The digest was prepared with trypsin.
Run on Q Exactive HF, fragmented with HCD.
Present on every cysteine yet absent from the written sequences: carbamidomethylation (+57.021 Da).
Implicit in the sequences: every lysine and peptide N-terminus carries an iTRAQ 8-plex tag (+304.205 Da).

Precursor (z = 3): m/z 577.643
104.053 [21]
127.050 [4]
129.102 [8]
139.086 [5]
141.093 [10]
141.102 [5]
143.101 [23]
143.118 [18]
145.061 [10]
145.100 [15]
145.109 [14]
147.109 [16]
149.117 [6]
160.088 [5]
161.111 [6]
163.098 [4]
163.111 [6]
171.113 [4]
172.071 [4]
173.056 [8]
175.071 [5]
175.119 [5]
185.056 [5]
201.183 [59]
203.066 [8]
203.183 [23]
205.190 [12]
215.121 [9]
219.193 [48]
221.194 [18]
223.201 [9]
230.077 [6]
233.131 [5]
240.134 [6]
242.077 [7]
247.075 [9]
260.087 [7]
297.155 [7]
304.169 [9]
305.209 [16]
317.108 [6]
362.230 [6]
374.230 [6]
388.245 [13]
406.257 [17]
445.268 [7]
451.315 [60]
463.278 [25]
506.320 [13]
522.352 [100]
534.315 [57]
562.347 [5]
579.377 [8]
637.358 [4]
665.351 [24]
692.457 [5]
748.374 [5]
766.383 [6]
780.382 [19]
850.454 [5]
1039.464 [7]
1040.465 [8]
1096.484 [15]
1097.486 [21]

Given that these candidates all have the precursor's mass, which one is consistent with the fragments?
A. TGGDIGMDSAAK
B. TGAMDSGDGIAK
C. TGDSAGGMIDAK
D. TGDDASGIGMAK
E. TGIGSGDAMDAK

B - TGAMDSGDGIAK.

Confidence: very strong
Ion assignments: 451.315 = y1 | 522.352 = y2 | 692.457 = y4 | 406.257 = b1 | 463.278 = b2 | 534.315 = b3 | 665.351 = b4 | 780.382 = b5 | 1039.464 = b8 | 1096.484 = b9 | 445.268 = b2-H2O | 506.320 = a3 | 637.358 = a4 | 127.050 = int SG-H2O | 143.118 = int GI-CO | 145.061 = int SG | 171.113 = int GI | 173.056 = int GD | 175.071 = int DS-CO | 185.056 = int DS-H2O | 203.066 = int DS | 230.077 = int GDG | 242.077 = int DSG-H2O | 247.075 = int MD | 260.087 = int DSG | 317.108 = int SGDG | 104.053 = Imm-M | 305.209 = tag ion | 1040.465 = b8 iso1